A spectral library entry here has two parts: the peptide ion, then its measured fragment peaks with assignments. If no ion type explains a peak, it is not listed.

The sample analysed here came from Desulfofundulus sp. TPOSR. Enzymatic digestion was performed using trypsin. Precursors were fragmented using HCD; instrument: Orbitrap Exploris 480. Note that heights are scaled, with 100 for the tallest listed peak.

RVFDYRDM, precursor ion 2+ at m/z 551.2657
104.053 7 imm. M
136.076 10 imm. Y
265.086 7 y2+
403.244 6 b3+
419.224 6 b6++
476.739 18 b7++
501.248 15 b4-NH3+
518.275 100 b4+
542.749 33 prec-NH3++
584.253 98 y4+
681.332 9 b5+
820.406 7 b6-NH3+
846.347 7 y6+
945.420 9 y7+
Chance of being right: 0.99